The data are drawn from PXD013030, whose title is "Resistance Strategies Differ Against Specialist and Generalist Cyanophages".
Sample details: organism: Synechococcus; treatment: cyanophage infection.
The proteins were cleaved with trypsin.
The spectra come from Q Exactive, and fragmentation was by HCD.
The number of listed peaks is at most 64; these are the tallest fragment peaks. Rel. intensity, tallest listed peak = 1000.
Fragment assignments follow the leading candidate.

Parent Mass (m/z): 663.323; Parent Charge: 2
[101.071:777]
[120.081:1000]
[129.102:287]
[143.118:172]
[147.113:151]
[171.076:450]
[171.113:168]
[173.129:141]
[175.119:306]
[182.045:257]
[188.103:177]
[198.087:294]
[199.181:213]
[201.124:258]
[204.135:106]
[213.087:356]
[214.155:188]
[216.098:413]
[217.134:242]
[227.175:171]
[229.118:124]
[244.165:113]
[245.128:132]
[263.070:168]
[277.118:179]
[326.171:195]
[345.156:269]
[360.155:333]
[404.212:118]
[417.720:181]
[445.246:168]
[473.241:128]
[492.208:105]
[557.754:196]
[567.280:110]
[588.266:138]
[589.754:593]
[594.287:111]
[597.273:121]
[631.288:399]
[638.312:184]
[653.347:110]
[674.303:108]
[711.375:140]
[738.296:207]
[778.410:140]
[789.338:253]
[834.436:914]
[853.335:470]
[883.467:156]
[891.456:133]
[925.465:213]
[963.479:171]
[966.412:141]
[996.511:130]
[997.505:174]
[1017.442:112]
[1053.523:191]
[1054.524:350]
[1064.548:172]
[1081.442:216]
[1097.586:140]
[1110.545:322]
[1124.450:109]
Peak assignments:
a(1) 101.071
imm F 120.081
y(1)-18 129.102
y(1) 147.113
a(2) 188.103
b(2)-18 198.087
y(2)-17 201.124
b(2) 216.098
int EPV 326.171
b(3)-18 345.156
y(4) 404.212
y(8)^2+ 417.720
y(9)-18^2+ 473.241
b(4) 492.208
y(5) 567.280
y(6) 638.312
y(8) 834.436
y(9) 963.479
y(10) 1110.545
Proposed peptides:
#1 [+57.0215]-ASFEPVAYDAAK	likely, 65%
Precursor neutral mass: 1324.631 Da